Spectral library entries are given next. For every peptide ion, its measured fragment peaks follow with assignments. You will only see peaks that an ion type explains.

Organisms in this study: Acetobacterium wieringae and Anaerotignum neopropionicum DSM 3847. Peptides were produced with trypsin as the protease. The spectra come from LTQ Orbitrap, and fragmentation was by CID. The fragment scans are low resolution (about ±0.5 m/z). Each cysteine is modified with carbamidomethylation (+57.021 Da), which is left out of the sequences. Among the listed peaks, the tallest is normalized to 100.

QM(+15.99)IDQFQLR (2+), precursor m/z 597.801
259.18 4 b2-NH3
276.20 3 b2
288.39 4 y2
372.16 3 b3-NH3
416.42 8 y3
563.37 11 y4
588.93 100 p-H2O^2
691.55 5 y5
762.40 7 b6-NH3
806.37 10 y6
919.63 4 y7
1003.42 4 b8-NH3
Reliability: 0.99

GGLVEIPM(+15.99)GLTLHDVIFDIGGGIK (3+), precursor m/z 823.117
327.19 3 b4
438.25 2 b5-H2O
544.44 4 y6
551.27 3 b6-H2O
569.26 11 b6
725.54 3 b14^2
742.96 4 y14^2
747.57 10 y21^3
774.90 8 b15^2
905.21 5 b17^2
919.62 7 y9
949.91 100 y18^2
962.72 3 b18^2
1006.42 37 y19^2
1062.07 15 y20-H2O^2
1070.97 60 y20^2
1120.69 15 y21^2
Reliability: 0.99

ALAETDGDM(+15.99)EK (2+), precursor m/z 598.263
185.30 12 b2
256.09 14 b3
357.17 4 a4
367.28 5 b4-H2O
385.20 8 b4
423.20 12 y3
468.40 8 b5-H2O
470.66 5 y8^2
497.33 29 y9-H2O^2
506.29 46 y9^2
538.27 7 y4
583.44 12 b6-H2O
589.25 95 p-H2O^2
601.09 4 b6
640.36 4 b7-H2O
710.24 38 y6
793.25 4 y7-H2O
811.44 100 y7
922.32 5 y8-H2O
940.36 34 y8
993.39 7 y9-H2O
1011.51 81 y9
Reliability: 0.99

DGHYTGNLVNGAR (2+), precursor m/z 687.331
292.23 14 b3-H2O
303.25 5 y3
310.16 19 b3
400.21 3 y4-NH3
417.25 13 y4
418.37 3 y4 isotope
445.37 7 a4
473.05 13 b4
516.39 11 y5
556.21 7 b5-H2O
574.31 14 b5
592.38 14 y11-H2O^2
601.53 43 y11^2
630.12 17 y12^2
678.73 100 p-H2O^2
743.54 5 y7
745.43 2 b7
800.54 40 y8
801.56 9 y8 isotope
840.43 2 b8-H2O
858.47 8 b8
883.63 2 y9-H2O
901.47 69 y9
902.63 20 y9 isotope
1046.62 5 y10-H2O
1064.43 48 y10
1065.53 16 y10 isotope
1071.44 3 b10
1072.28 2 b10 isotope
1199.66 5 b12
Reliability: 0.99

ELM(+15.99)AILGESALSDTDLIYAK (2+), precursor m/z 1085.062
381.18 19 y3
687.33 22 b6
873.27 15 b8
938.33 7 y8
942.27 16 b9-H2O
960.44 8 b9
1025.41 65 y9
1026.36 7 y9 isotope
1031.31 8 b10
1138.58 9 y10
1144.37 54 b11
1145.36 8 b11 isotope
1209.70 13 y11
1231.34 14 b12
1296.30 12 y12
1425.57 9 y13
1447.29 11 b14
1788.60 100 b17
1789.51 31 b17 isotope
1951.71 26 b18
Reliability: 0.90